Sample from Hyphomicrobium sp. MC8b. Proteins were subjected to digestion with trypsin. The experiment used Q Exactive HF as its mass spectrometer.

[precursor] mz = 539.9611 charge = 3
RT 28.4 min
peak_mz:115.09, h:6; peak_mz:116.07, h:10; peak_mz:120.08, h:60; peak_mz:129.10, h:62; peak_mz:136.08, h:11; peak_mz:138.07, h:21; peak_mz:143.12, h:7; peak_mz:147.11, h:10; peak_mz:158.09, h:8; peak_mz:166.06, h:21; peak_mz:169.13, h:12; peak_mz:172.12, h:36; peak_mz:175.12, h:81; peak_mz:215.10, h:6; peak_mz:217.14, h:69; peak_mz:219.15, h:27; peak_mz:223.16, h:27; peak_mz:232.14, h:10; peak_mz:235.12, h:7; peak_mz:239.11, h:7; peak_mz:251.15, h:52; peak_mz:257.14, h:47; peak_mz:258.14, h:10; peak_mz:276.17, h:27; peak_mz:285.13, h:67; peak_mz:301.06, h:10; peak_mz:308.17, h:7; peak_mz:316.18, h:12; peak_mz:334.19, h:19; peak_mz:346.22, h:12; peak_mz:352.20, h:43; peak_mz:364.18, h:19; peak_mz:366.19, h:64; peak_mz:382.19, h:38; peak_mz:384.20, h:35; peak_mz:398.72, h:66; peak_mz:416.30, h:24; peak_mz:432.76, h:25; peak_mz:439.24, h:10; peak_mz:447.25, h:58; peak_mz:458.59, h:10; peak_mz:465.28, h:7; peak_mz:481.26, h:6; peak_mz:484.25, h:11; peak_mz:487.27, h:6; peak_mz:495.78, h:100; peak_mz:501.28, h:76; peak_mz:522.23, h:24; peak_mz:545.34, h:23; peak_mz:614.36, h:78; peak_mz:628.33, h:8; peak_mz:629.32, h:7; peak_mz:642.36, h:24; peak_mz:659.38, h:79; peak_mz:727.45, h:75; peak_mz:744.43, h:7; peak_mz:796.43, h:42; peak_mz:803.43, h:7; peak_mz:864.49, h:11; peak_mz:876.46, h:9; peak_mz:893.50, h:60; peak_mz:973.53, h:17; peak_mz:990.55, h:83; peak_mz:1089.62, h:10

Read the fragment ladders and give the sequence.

The precursor appears at m/z 539.9611 with charge 3+; its neutral mass is 1616.861 Da.

y ions in order from the C-terminus, measured from water plus a proton (19.018):
y1 175.12: +156.10 = R
y3 416.30: +241.18 = perhaps K + L/I (order unknown)
y4 545.34: +129.04 = E
y5 659.38: +114.04 = N
y6 796.43: +137.05 = H
y7 893.50: +97.07 = P
y8 990.55: +97.05 = P
y9 1089.62: +99.07 = V
Delta (MH+ - last y): 528.25 = a stretch of undetermined residues

b fragments, read from the N-terminus, starting with one proton (1.007):
b? 382.19: +381.18 = a stretch of undetermined residues
b? 628.33: +246.14 = perhaps F + V (order unknown)

Across the two ladders, b 382.19 to the complement of y 1089.62: 147.07 = F

Result: [gap 381.18]FVPPHNE[gap 241.18]R, incomplete where a mass is shown.

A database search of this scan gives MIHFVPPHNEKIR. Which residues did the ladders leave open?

The gap of 381.18 is MIH, calculated 381.183.
The gap of 241.18 is KI, calculated 241.179.
Whole peptide: calculated 1616.861 Da, measured 1616.861.

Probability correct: 99%
Identified fragments: 120.08 is immonium F; 158.09 is y1-NH3; 175.12 is y1; 217.14 is a2; 223.16 is internal-IH-CO; 235.12 is internal-PH; 251.15 is internal-IH; 257.14 is internal-HF-CO; 258.14 is internal-EK; 285.13 is internal-HF; 364.18 is b3-H2O; 382.19 is b3; 384.20 is internal-HFV; 398.72 is y6 2+; 416.30 is y3; 447.25 is y7 2+; 458.59 is y11 3+; 481.26 is internal-HFVP; 487.27 is y8-NH3 2+; 495.78 is y8 2+; 545.34 is y4; 628.33 is b5; 642.36 is y5-NH3; 659.38 is y5; 796.43 is y6; 876.46 is y7-NH3; 893.50 is y7; 973.53 is y8-NH3; 990.55 is y8; 1089.62 is y9